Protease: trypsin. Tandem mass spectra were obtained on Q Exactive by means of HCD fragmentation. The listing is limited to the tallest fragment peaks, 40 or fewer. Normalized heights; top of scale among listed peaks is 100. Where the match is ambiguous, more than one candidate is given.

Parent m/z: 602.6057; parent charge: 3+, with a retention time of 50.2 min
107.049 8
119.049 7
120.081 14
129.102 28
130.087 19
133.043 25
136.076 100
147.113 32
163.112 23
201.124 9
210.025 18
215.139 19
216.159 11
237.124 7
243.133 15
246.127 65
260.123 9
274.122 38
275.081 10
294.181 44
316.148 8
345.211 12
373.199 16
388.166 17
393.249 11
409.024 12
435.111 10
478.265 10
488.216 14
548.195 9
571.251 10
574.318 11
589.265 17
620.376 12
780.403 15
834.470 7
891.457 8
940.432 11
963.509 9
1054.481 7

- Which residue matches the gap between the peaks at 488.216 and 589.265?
  With a residue mass of 101.048, threonine (T) matches the gap of 101.049.

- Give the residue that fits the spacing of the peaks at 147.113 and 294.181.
  The spacing comes out at 147.068. That corresponds to phenylalanine (F), residue mass 147.068.

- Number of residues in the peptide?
  14 residues long.

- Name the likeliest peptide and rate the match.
  C[Carbamidomethyl]IVDTYNC[Carbamidomethyl]C[Carbamidomethyl]NLVFK
Match confidence: 99%
Other contenders: none in contention

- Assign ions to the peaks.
  * 136.076 = imm Y
* 246.127 = a2
* 294.181 = y2
* 274.122 = b2
* 147.113 = y1
* 129.102 = y1-H2O
* 133.043 = a1
* 130.087 = y1-NH3
* 388.166 = int. C[Carbamidomethyl]NL
* 589.265 = b5
* 780.403 = y6
* 120.081 = imm F
* 488.216 = b4
* 620.376 = y5
* 940.432 = y7
* 393.249 = y3
* 275.081 = int. NC[Carbamidomethyl]
* 435.111 = int. NC[Carbamidomethyl]C[Carbamidomethyl]
* 571.251 = b5-H2O
* 548.195 = int. C[Carbamidomethyl]C[Carbamidomethyl]NL
* 316.148 = int. VDT
* 1054.481 = y8

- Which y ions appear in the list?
  y1, y2, y3, y5, y6, y7 and y8.

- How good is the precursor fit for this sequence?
  The calculated value is m/z 602.6055, and the resulting error is +0.3 ppm.